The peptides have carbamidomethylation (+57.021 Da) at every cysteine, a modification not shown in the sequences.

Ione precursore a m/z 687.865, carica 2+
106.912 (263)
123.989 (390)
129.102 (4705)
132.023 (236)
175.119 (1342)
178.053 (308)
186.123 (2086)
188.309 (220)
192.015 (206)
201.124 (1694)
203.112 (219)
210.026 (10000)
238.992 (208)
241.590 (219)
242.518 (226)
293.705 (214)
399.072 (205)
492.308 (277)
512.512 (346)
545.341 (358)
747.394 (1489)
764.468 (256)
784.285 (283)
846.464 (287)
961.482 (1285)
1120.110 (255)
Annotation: 201.12 [a2], 747.39 [y6], 175.12 [y1], 961.48 [y8], 545.34 [y4], 846.46 [y7]
Top hit: EVGKDVSDEKLR
How sure: 90%
Modified residues: none; Chemical formula: C57H99N17O22; Theoretical neutral mass: 1373.7151 Da; Bonds covered: 5 of 11; Species: Mus musculus; Residues the ladder does not order: E1-K4, S7-D8, E9-L11

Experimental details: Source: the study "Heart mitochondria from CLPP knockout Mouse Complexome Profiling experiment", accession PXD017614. Taxon: Mus musculus. The protease used was trypsin. The instrument used was Q Exactive. The software merged each recognised isotope cluster into one peak at charge 1.